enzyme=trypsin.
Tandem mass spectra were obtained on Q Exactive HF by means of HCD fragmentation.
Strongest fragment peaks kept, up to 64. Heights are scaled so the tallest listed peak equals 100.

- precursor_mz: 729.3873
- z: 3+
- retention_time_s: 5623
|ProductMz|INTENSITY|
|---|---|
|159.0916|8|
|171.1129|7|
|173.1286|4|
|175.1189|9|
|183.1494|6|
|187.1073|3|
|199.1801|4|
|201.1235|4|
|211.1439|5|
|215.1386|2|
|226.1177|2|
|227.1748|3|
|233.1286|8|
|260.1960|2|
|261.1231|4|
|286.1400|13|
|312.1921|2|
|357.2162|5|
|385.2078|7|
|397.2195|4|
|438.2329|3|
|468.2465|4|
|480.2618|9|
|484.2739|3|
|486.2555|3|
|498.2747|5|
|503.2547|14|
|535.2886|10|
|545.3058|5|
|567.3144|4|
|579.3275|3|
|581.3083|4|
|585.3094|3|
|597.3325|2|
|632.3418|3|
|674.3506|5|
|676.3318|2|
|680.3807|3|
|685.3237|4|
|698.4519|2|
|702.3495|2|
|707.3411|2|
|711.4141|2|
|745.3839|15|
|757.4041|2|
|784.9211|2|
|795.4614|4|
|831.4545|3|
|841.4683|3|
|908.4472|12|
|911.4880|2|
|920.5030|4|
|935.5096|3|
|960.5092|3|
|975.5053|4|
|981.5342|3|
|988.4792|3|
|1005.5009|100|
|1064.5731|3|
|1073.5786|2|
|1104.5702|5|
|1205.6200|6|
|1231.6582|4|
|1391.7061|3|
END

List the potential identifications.
1. VADVVTPLWTVPYAEQLER 99%

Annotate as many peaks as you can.
1005.5009 y8; 745.3839 y6; 503.2547 y8^2+; 286.1400 b3; 908.4472 y7; 175.1189 y1; 159.0916 W immonium; 233.1286 int. PY-CO; 171.1129 b2; 385.2078 b4; 183.1494 int. PL-CO; 1205.6200 y10; 545.3058 y4; 674.3506 y5; 211.1439 int. PL; 498.2747 int. TPLW; 357.2162 a4; 1104.5702 y9; 261.1231 int. PY; 567.3144 b6-H2O; 173.1286 int. VT-CO; 201.1235 int. VT; 795.4614 b8; 484.2739 b5; 988.4792 y8-NH3; 1391.7061 y11; 981.5342 b9; 1064.5731 b10-H2O; 312.1921 int. TPL; 702.3495 int. PYAEQL

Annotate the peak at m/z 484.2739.
m/z 484.2739 = b5; the first 5 residues (VADVV), charge 1+.

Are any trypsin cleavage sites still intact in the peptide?
No site was missed.

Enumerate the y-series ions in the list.
y1, y4, y5, y6, y7, y8, y9, y10 and y11.